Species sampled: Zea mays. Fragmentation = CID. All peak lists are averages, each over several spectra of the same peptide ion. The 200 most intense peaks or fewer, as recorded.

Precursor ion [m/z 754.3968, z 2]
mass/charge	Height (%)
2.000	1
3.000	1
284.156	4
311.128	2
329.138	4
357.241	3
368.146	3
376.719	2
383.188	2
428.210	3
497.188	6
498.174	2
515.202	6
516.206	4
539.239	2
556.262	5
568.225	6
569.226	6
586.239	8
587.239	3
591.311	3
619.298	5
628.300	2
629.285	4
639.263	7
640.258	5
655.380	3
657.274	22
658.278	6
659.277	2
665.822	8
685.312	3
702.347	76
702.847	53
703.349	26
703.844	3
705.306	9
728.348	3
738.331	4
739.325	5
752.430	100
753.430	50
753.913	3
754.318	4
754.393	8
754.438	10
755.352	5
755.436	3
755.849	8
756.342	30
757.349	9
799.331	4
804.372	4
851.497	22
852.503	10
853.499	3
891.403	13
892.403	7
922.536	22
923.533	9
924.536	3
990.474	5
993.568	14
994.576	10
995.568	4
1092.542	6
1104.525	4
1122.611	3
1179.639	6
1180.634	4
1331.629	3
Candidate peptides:
* EAQGEAAVPPVAAAAR 90%
Elemental formula: C64H106N20O22; Monoisotopic mass: 1506.7791 Da; Matched intensity: 57%; Bonds covered: 7 of 15; Order not shown by the fragments: E1-Q3, P10-R16
Fragment annotation: 311.128 [b3-H2O], 329.138 [b3], 376.719 [y8^2+], 497.188 [b5-H2O], 498.174 [b5-NH3], 515.202 [b5], 516.206 [b5 isotope], 568.225 [b6-H2O], 586.239 [b6], 587.239 [b6 isotope], 629.285 [a7], 639.263 [b7-H2O], 640.258 [b7-H2O isotope], 655.380 [y7], 657.274 [b7], 658.278 [b7 isotope], 659.277 [b7 2nd isotope], 728.348 [a8], 738.331 [b8-H2O], 752.430 [y8], 753.430 [y8 isotope], 754.393 [prec^2+], 756.342 [b8], 757.349 [b8 isotope], 851.497 [y9], 852.503 [y9 isotope], 853.499 [y9 2nd isotope], 922.536 [y10], 923.533 [y10 isotope], 924.536 [y10 2nd isotope], 993.568 [y11], 994.576 [y11 isotope], 995.568 [y11 2nd isotope], 1122.611 [y12], 1179.639 [y13], 1180.634 [y13 isotope]